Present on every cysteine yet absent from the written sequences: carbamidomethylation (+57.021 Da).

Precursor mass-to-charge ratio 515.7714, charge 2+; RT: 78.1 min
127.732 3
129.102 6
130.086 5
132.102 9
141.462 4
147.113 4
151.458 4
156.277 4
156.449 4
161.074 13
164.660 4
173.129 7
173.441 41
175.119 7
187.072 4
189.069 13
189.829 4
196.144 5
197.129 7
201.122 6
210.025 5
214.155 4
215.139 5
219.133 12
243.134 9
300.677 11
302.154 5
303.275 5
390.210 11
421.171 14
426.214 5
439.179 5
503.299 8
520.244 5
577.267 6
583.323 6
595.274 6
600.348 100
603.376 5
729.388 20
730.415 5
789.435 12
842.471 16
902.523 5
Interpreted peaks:
- 175.12: y1+
- 390.21: y4+
- 503.30: y5+
- 600.35: y6+
- 300.68: y6++
- 729.39: y7+
- 842.47: y8+
- 189.07: b2+
- 302.15: b3+
- 583.32: y6-NH3+
- 161.07: a2+
- 215.14: int(LE-CO)
- 243.13: int(LE)
Top candidate: GMLEPLGSAR - confident
Calculated mass: 1029.5277 Da; Share of listed intensity explained: 51%; Bond coverage: 6 of 9; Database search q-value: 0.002; Protein: Serine/arginine repetitive matrix protein 2 (Srrm2, Q8BTI8); Location: 2086-2095; Taxon: Mus musculus; Observed mass: 1029.528 Da; Peptide ends: one end was not made by the enzyme; Order taken from the database: G1-M2, G7-A9

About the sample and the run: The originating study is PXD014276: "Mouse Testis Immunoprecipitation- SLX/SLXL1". The sample was prepared from Mus musculus. Conditions of this sample: material: testis lysate; treatment: SLX/SLXL1 antibody immunoprecipitation. The protein sample was treated with trypsin for digestion. Ion dissociation was performed by HCD.